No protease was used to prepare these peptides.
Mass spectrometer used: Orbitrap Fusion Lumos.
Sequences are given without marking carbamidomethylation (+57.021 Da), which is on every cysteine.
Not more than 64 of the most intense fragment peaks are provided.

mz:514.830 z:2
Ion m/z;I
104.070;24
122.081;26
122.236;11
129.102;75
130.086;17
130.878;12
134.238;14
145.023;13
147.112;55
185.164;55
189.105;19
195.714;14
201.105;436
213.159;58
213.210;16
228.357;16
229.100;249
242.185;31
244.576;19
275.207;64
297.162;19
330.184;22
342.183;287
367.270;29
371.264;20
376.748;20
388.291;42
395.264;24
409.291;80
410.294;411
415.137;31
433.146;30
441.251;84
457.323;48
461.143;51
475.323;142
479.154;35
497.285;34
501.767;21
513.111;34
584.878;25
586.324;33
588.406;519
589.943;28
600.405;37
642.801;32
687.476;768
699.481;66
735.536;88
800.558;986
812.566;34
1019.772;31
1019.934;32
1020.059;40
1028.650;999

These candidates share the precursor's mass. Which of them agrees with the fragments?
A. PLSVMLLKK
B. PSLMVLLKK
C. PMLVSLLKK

(C)
Matches among the b and y ions: 3 for A, 3 for B and 9 for C.

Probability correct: 98%
Interpreted peaks:
y1-H2O+	129.102
y1-NH3+	130.086
y1+	147.112
int LV-CO	185.164
a2+	201.105
int LV	213.159
b2+	229.100
int LK	242.185
y2+	275.207
b3+	342.183
y3-NH3+	371.264
y3+	388.291
b4+	441.251
y5+	588.406
y6+	687.476
y7+	800.558
precursor+	1028.650